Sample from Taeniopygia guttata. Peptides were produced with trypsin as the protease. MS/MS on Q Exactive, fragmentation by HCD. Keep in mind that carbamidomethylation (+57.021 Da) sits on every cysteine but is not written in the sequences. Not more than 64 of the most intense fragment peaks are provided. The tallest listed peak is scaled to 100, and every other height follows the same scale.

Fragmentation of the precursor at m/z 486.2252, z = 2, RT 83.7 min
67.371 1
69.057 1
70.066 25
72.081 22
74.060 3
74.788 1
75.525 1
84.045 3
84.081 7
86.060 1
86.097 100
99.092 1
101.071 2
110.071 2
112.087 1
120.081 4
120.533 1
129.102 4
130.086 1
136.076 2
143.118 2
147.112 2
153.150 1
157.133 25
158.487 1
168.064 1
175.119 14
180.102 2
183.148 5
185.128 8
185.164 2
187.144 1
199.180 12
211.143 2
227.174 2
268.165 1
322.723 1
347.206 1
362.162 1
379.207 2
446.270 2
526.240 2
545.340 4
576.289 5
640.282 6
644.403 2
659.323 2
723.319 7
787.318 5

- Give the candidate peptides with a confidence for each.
  1) ALM[+15.9949]NM[+15.9949]GFR (almost certain)

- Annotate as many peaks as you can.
  immonium L/I 86.097
a(2) 157.133
y(1) 175.119
b(2) 185.128
y(6)-64 723.319
y(5) 640.282
y(5)-64 576.289
y(6) 787.318
immonium F 120.081
y(3) 379.207
y(4) 526.240
b(3)-64 268.165
immonium R-17 112.087